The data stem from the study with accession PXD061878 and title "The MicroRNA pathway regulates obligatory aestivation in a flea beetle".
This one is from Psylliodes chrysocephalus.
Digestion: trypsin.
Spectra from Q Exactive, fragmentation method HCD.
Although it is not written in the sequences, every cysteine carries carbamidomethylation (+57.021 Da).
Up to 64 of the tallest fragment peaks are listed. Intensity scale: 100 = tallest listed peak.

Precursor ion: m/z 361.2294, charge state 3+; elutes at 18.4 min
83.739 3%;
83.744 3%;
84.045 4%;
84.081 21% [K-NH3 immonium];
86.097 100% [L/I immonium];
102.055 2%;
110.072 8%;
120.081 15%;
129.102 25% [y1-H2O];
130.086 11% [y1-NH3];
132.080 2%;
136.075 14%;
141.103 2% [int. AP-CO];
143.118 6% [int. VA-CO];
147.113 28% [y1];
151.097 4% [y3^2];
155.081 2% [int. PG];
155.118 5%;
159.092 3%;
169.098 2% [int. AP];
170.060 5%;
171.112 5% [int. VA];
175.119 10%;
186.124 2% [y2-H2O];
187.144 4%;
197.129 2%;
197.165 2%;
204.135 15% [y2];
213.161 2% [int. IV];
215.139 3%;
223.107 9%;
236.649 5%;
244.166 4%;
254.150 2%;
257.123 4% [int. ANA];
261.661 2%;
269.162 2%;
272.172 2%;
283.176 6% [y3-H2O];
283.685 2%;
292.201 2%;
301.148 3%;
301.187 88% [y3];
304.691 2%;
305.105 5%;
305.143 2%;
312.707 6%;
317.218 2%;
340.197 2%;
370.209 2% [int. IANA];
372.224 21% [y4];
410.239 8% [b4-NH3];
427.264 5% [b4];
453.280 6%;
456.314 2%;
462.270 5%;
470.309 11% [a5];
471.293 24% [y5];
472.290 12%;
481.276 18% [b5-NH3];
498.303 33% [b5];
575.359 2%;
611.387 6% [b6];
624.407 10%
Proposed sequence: KIANAIVAPGK - confident
Theoretical neutral mass: 1080.6655 Da
Precursor error: +0.8 ppm
Matched intensity: 72%
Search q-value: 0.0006